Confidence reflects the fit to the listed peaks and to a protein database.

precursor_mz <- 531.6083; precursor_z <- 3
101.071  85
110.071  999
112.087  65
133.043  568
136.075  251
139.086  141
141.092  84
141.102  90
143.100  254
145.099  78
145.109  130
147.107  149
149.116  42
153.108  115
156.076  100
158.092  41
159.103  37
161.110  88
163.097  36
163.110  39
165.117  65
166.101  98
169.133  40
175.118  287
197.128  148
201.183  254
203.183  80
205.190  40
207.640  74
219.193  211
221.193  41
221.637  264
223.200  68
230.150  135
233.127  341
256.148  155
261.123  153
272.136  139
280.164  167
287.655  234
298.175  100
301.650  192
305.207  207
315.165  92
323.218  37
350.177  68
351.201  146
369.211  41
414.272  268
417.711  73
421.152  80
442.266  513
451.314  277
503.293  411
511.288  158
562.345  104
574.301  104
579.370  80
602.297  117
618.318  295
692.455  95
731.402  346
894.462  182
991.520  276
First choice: (itraq8)-HC(cam)PYLDTINR [0.99]
Molecular formula: C62[13C]7H109N20[15N]O20S | Error: -3.3 ppm | Matched intensity: 56% | Bonds covered: 7 of 9 | Stretches of unproven order: T7-N9
Identified fragments:
101.071  85 none
110.071  999 imm. H
112.087  65 imm. R-NH3
133.043  568 imm. C(cam)
136.075  251 imm. Y
139.086  141 none
141.092  84 none
141.102  90 none
143.100  254 none
145.099  78 none
145.109  130 none
147.107  149 none
149.116  42 none
153.108  115 none
156.076  100 none
158.092  41 y1-NH3
159.103  37 none
161.110  88 none
163.097  36 none
163.110  39 none
165.117  65 none
166.101  98 none
169.133  40 none
175.118  287 y1
197.128  148 none
201.183  254 none
203.183  80 none
205.190  40 none
207.640  74 none
219.193  211 none
221.193  41 none
221.637  264 b1++
223.200  68 none
230.150  135 none
233.127  341 internal-PY-CO
256.148  155 none
261.123  153 internal-PY
272.136  139 y2-NH3
280.164  167 none
287.655  234 none
298.175  100 none
301.650  192 b2++
305.207  207 none
315.165  92 none
323.218  37 none
350.177  68 b3++
351.201  146 none
369.211  41 none
414.272  268 a1
417.711  73 none
421.152  80 internal-C(cam)PY
442.266  513 b1
451.314  277 none
503.293  411 y4
511.288  158 none
562.345  104 none
574.301  104 a2
579.370  80 none
602.297  117 b2
618.318  295 y5
692.455  95 none
731.402  346 y6
894.462  182 y7
991.520  276 y8

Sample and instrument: The enzyme used for digestion was trypsin. Data were collected on Q Exactive.